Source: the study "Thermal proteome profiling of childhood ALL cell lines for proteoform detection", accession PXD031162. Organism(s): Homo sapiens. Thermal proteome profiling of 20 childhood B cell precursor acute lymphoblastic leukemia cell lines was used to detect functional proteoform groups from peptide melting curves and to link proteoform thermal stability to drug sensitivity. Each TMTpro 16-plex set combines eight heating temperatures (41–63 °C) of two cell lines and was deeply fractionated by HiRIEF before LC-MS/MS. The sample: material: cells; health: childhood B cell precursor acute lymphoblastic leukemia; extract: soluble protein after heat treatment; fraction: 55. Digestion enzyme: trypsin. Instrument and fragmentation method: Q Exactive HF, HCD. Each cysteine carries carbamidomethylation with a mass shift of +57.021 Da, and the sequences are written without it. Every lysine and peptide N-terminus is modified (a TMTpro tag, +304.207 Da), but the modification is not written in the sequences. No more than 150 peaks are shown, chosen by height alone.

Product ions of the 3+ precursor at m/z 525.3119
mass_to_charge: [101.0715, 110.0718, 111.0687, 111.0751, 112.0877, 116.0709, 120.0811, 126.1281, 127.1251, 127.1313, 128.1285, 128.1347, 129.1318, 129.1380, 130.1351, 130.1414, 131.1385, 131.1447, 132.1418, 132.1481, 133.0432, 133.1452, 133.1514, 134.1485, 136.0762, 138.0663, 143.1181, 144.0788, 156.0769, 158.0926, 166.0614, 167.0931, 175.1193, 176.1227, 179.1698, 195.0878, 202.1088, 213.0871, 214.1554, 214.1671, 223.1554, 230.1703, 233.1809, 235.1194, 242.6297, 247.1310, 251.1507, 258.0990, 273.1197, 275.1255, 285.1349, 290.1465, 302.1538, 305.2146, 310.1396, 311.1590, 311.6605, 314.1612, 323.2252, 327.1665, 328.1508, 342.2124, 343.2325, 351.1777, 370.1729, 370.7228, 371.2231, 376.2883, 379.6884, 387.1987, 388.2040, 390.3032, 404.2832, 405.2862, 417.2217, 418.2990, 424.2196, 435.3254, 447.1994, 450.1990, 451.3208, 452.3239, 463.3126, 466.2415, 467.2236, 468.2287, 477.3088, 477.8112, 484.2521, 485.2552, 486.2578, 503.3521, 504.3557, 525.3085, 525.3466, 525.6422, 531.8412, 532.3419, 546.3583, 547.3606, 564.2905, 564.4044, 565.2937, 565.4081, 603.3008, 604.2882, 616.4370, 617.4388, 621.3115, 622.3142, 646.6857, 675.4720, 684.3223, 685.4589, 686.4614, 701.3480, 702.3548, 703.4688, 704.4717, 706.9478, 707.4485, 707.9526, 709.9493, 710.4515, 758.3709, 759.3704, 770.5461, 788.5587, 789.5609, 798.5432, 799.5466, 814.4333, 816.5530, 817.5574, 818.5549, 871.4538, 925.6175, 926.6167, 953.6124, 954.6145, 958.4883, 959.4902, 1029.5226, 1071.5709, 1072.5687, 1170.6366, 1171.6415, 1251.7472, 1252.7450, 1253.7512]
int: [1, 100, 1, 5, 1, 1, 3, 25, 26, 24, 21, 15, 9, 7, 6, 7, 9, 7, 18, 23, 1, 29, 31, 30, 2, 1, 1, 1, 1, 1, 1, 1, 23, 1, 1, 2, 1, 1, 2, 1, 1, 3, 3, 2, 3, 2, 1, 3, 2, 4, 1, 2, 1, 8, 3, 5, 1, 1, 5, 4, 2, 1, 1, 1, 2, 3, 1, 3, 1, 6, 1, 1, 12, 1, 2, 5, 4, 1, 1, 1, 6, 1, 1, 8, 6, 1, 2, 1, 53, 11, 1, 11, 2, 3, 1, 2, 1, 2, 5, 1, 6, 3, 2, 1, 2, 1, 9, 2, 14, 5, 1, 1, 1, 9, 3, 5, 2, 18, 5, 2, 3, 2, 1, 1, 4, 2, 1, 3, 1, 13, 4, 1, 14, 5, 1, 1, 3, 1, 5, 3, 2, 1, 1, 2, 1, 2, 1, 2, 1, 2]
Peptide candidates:
  VVLSLHHPPDR (near certain)
Modified residues: only the fixed ones
Chemical formula: C65[13C]7H117N19[15N]2O18
Precursor mass error: +4.9 ppm
Protein match: Nuclear pore complex protein Nup98-Nup96 (NUP98, P52948)
Protein positions: 1757-1767
Observed mass: 1572.914 Da
Residues whose order the peaks leave open: none
Identified fragments: 110.0718: H immonium, 111.0751: H immonium M+1, 112.0877: R-NH3 immonium, 126.1281: reporter ion, 127.1251: reporter ion, 127.1313: reporter ion, 128.1285: reporter ion, 128.1347: reporter ion, 129.1318: reporter ion, 129.1380: reporter ion, 130.1351: reporter ion, 130.1414: reporter ion, 131.1385: reporter ion, 131.1447: reporter ion, 132.1418: reporter ion, 132.1481: reporter ion, 133.1452: reporter ion, 133.1514: reporter ion, 134.1485: reporter ion, 158.0926: y1-NH3, 175.1193: y1, 176.1227: y1 M+1, 213.0871: int. PD, 223.1554: int. LH-CO, 235.1194: int. HP, 242.6297: y4^2, 247.1310: int. HH-CO, 251.1507: int. LH, 273.1197: y2-NH3, 275.1255: int. HH, 290.1465: y2, 302.1538: y5-H2O^2, 305.2146: whole tag, 310.1396: int. PPD, 311.1590: y5^2, 311.6605: y5^2 M+1, 370.1729: y3-NH3, 376.2883: a1, 379.6884: y6^2, 387.1987: y3, 388.2040: y3 M+1, 404.2832: b1, 405.2862: b1 M+1, 447.1994: int. HPPD, 466.2415: y4-H2O, 467.2236: y4-NH3, 468.2287: y4-NH3 M+1, 477.3088: b6^2, 477.8112: b6^2 M+1, 484.2521: y4, 485.2552: y4 M+1, 486.2578: y4 M+2, 503.3521: b2, 504.3557: b2 M+1, 525.3085: p^3, 525.6422: p^3 M+1, 603.3008: y5-H2O, 604.2882: y5-NH3, 616.4370: b3, 617.4388: b3 M+1, 621.3115: y5, 622.3142: y5 M+1, 675.4720: a4, 685.4589: b4-H2O, 686.4614: b4-H2O M+1, 703.4688: b4, 704.4717: b4 M+1, 758.3709: y6, 759.3704: y6 M+1, 788.5587: a5, 789.5609: a5 M+1, 798.5432: b5-H2O, 799.5466: b5-H2O M+1, 816.5530: b5, 817.5574: b5 M+1, 818.5549: b5 M+2, 871.4538: y7, 925.6175: a6, 926.6167: a6 M+1, 953.6124: b6, 954.6145: b6 M+1, 958.4883: y8, 959.4902: y8 M+1, 1071.5709: y9, 1072.5687: y9 M+1, 1170.6366: y10, 1171.6415: y10 M+1
Another precursor seems to contribute: LQHGLEGHTGCVNTLHFNQR (5+), giving 417.2217: y3, 546.3583: b2, 564.2905: y4, 701.3480: y5, 814.4333: y6, 1029.5226: y8